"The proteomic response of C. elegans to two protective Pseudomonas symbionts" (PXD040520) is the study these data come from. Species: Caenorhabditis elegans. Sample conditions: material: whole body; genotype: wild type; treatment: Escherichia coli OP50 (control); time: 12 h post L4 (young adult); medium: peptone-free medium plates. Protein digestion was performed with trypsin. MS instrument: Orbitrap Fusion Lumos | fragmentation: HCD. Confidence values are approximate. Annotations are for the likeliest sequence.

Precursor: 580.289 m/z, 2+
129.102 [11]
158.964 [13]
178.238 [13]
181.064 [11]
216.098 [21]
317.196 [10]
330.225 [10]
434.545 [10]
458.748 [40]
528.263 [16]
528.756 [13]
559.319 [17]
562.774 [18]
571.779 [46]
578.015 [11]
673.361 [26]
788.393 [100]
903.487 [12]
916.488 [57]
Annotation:
m/z 317.20: y3
m/z 559.32: y5
m/z 673.36: y6
m/z 788.39: y7
m/z 916.49: y8
m/z 458.75: y8 2+
m/z 216.10: a2
m/z 571.78: prec-NH3 2+
Leading candidate: NEKDNLEAAR 99%
Modified residues: none | Elemental formula: C46H78N16O19 | Monoisotopic mass: 1158.5629 Da | Share of listed intensity explained: 69% | Cleavages seen: 5 of 9 | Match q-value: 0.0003 | Source protein: Ground-like domain-containing protein (grl-16, H2L083) | Position in protein: 396-405 | Order taken from the database: N1-E2, L6-E7, A8-R10